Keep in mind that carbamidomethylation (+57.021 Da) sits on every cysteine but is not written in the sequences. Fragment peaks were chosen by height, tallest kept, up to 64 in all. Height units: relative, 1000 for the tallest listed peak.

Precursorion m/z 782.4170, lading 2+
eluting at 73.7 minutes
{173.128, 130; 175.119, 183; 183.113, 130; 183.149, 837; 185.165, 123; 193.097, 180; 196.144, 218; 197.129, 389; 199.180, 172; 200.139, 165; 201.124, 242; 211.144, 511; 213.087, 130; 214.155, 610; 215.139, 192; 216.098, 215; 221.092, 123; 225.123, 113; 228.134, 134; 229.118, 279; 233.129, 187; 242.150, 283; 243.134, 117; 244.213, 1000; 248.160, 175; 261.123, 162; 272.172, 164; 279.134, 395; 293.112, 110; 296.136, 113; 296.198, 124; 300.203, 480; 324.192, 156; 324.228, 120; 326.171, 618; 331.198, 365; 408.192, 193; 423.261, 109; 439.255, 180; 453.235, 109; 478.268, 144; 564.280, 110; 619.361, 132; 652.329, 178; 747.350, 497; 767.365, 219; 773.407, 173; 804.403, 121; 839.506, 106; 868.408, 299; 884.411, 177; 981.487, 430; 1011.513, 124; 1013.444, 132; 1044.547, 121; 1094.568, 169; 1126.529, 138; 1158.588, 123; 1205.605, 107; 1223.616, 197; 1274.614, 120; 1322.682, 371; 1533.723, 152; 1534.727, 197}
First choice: QIVELLTDNDYLK
Confidence in the match: 0.99
Runners-up: nothing close
Explained intensity: 24%; Backbone bonds with an ion: 8 of 12; Precursor neutral mass: 1562.819 Da
Peak identities: a(2) (214.155), b(2)-NH3 (225.123), b(2) (242.150), b(3)-NH3 (324.192), y(3) (423.261), b(4)-NH3 (453.235), y(5) (652.329), y(6) (767.365), parent-H2O++ (773.407), y(7) (868.408), y(8) (981.487), y(9) (1094.568), y(10)-H2O (1205.605), y(10) (1223.616), y(11) (1322.682)

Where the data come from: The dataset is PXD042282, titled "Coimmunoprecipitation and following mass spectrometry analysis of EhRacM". Sample from Entamoeba histolytica HM-1:IMSS. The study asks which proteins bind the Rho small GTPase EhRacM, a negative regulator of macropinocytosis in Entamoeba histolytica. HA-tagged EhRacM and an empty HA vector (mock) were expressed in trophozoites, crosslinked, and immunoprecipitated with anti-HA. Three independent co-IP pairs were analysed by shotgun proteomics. Sample conditions: strain: HM-1:IMSS; material: trophozoites; genotype: HA-EhRacM overexpression; treatment: DSP crosslinking; medium: BIS medium; extract: anti-HA co-immunoprecipitation eluate. Peptides were generated by digestion with trypsin. The measurements were made on Orbitrap Fusion Lumos.